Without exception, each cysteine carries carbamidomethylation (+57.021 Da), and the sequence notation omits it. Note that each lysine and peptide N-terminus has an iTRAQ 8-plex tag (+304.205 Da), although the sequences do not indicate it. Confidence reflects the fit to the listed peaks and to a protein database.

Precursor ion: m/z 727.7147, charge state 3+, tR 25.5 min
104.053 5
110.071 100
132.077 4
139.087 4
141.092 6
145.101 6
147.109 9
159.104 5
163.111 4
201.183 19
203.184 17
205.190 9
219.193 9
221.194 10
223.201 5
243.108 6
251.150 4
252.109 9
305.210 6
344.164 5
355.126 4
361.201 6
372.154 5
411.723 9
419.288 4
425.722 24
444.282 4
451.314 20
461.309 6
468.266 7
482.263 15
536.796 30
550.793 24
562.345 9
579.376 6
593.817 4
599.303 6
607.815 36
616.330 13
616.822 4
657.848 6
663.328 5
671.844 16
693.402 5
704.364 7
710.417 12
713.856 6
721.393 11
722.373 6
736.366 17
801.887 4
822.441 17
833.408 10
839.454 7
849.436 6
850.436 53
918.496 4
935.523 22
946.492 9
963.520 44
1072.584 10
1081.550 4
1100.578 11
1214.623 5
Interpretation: RMEELHNQEMQK
Est. probability: 0.99
Modified residues: only the fixed ones
Calculated mass: 2180.1292 Da
Bond coverage: 10 of 11
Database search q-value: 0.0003
Observed mass: 2180.122 Da
Order taken from the database: M2-E3
Peaks accounted for: [(110.07, "imm(H)"), (850.44, "b4"), (963.52, "b5"), (607.82, "b7^2+"), (425.72, "b4^2+"), (550.79, "b6^2+"), (935.52, "a5"), (451.31, "y1"), (736.37, "b9^2+"), (822.44, "a4"), (671.84, "b8^2+"), (482.26, "b5^2+"), (710.42, "y3"), (721.39, "b3"), (1100.58, "b6"), (833.41, "b4-17"), (1072.58, "a6"), (562.35, "y2-17"), (946.49, "b5-17"), (252.11, "internal-HN"), (411.72, "y4-17^2+"), (839.45, "y4"), (704.36, "b3-17"), (579.38, "y2"), (461.31, "b1"), (243.11, "internal-NQ"), (599.30, "b7-17^2+"), (305.21, "intact tag"), (361.20, "b3^2+"), (1214.62, "b7"), (663.33, "b8-17^2+"), (693.40, "a3"), (104.05, "imm(M)"), (251.15, "internal-LH"), (801.89, "b10^2+"), (1081.55, "y6")]

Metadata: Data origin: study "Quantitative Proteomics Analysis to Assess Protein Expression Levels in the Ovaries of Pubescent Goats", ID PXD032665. The specimen is from Capra hircus. Sample conditions: strain: Anhui white goat; material: ovary; itraq mix: prepubertal and pubertal ovaries. Proteolytic enzyme: trypsin. What were the spectra measured on? Q Exactive HF.